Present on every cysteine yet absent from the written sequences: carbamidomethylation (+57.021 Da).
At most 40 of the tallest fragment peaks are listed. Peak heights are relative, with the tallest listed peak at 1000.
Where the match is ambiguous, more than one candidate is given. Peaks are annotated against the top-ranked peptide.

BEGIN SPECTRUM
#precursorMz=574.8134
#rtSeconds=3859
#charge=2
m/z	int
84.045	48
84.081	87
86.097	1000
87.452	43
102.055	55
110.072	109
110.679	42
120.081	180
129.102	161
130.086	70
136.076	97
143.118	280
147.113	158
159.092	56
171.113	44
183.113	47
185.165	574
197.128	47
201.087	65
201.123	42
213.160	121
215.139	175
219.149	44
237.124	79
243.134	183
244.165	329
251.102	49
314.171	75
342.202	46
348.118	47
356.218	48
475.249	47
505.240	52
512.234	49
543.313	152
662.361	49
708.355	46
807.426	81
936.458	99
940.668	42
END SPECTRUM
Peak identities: 147.11 is y1 +K | 244.17 is y2 +P | 708.36 is y6 | 807.43 is y7 +V | 936.46 is y8 +E | 213.16 is b2 +VI | 342.20 is b3 +E | 129.10 is y1-18 | 130.09 is y1-17 | 185.17 is a2 | 197.13 is VP internal | 215.14 is IE-28 internal | 243.13 is IE internal | 251.10 is YS internal | 84.05 is immonium E-18 | 84.08 is immonium K-17 | 86.10 is immonium L/I | 102.06 is immonium E | 136.08 is immonium Y
Call: VIEVDYSVPK
Reliability: 99%
PTMs: none
Chemical formula: C53H85N11O17
Theoretical neutral mass: 1147.6125 Da
Intensity explained: 68%
Backbone bonds with an ion: 5 of 9
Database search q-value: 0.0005
From protein: Insulin-like growth factor 2 mRNA binding protein 2a (igf2bp2a, A0A8C4HY24)
Taxon: Dicentrarchus labrax
Observed mass: 1147.612 Da

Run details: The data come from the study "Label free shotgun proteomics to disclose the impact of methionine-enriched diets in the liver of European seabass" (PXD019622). organism=Dicentrarchus labrax. European seabass juveniles were fed plant-based diets with four dietary methionine levels (0.77%, 1%, 1.36% and 1.66% w/w; 1% is the reference diet) for 85 days in triplicate tanks. Liver proteomes of three fish per tank (nine per diet) were compared by label-free shotgun proteomics to assess the hepatic response to methionine supplementation. Conditions of this sample: material: liver; time: 85 days of feeding. Digestion of the proteins employed trypsin. Recorded on Q Exactive.